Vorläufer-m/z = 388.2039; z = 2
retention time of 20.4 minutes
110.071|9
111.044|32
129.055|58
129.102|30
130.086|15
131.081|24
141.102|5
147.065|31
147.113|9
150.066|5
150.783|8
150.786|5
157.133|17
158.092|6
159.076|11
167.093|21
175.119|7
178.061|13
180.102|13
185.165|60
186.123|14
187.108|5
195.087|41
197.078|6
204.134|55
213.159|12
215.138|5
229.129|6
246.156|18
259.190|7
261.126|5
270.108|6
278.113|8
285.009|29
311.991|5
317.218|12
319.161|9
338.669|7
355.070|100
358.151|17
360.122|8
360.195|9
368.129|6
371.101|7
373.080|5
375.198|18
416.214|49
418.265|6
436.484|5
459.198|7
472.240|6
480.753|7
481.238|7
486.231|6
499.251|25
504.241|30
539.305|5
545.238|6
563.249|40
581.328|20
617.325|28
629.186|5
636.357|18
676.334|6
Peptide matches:
1. VIM[Oxidation]PDGK	high
Modifications: oxidation on M3 | Theoretical neutral mass: 774.3946 Da | Backbone bonds with an ion: 6 of 6 | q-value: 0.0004 | Taxon: Chlamydomonas reinhardtii
What each peak is:
129.102: y(1)-H2O
130.086: y(1)-NH3
147.113: y(1)
185.165: a(2)
186.123: y(2)-H2O
187.108: y(2)-NH3
204.134: y(2)
213.159: b(2)
270.108: PDG internal
319.161: y(3)
338.669: y(6)++
360.122: M[Oxidation]PD internal
360.195: b(3)
416.214: y(4)
499.251: y(5)-CH4SO
545.238: y(5)-H2O
563.249: y(5)
676.334: y(6)

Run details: The specimen is from Chlamydomonas reinhardtii. Protease for the digest: trypsin. Instrument | Orbitrap Fusion.